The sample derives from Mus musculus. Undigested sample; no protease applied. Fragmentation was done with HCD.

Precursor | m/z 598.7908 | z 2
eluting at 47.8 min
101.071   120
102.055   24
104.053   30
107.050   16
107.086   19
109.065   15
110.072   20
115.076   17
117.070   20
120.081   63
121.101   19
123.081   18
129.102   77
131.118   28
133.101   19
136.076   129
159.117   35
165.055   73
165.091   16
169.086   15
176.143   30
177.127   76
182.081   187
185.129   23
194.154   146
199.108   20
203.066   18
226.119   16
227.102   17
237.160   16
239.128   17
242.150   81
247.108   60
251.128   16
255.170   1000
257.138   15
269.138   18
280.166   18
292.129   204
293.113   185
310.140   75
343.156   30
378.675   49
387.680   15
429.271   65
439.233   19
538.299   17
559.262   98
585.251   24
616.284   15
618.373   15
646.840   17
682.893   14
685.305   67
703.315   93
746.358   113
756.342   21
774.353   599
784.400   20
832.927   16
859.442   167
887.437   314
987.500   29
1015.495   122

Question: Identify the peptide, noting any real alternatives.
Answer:
1) RWTDGSALQY, probability 0.99

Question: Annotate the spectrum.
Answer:
101.071	immonium Q
136.076	immonium Y
182.081	y(1)
185.129	internal AL
242.150	internal LQ
292.129	y(2)-H2O
293.113	y(2)-NH3
310.140	y(2)
343.156	b(6)-H2O 2+
378.675	b(7)-H2O 2+
387.680	b(7) 2+
559.262	b(4)
616.284	b(5)
685.305	b(6)-H2O
703.315	b(6)
746.358	a(7)
756.342	b(7)-H2O
774.353	b(7)
859.442	a(8)
887.437	b(8)
987.500	a(9)
1015.495	b(9)

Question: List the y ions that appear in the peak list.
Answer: y1 and y2.

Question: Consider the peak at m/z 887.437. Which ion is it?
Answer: The ion observed at m/z 887.437 is b(8). It represents the first 8 residues (RWTDGSAL), charge 1+.

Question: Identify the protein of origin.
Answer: Versican core protein (Vcan, Q62059), residues 3200 to 3209.